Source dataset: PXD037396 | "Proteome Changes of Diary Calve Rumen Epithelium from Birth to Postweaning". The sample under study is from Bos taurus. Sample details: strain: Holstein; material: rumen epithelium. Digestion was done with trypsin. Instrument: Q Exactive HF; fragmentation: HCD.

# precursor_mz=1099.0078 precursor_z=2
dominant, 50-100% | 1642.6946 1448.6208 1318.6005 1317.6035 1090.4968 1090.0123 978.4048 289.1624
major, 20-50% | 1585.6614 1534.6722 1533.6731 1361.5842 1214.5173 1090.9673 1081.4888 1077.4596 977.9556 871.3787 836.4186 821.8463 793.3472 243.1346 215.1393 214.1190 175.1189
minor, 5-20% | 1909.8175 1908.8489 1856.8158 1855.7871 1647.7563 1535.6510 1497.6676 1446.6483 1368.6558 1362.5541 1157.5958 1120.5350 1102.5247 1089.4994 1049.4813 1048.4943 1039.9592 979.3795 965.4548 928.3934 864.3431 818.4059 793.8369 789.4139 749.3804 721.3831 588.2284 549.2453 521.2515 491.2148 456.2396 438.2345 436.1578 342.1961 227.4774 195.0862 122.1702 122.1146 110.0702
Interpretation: EIVNVGHSFHVNFED(-18.01)SDNR - strong, 85%; else anything else - very weak, 15%
Mods: dehydration on D15 | Formula: C95H137N29O32 | Precursor mass error: +1.2 ppm | Share of listed intensity explained: 63% | Backbone bonds with an ion: 15 of 18 | Neutral mass: 2196.001 Da | Order not fixed by the main ion series: E1-I2, F13-E14, S16-D17
Fragment ions:
mz,ion
1090.50,precursor-NH3++
289.16,y_2
1448.62,y_12
1090.01,precursor-H2O++
1642.69,y_14
978.40,y_8
1214.52,y_10
1077.46,y_9
1361.58,y_11
175.12,y_1
977.96,y_17++
215.14,a_2
214.12,int. VN
793.35,y_13++
243.13,b_2
821.85,y_14++
1585.66,y_13
836.42,b_8
871.38,y_15++
749.38,b_7
928.39,y_16++
1908.85,b_17
1120.54,b_10
588.23,y_5
864.34,y_7
456.24,b_4
110.07,H immonium
195.09,int. GH
491.21,y_4
818.41,b_8-H2O
1102.52,b_10-H2O
342.20,b_3
438.23,b_4-H2O
1855.79,y_16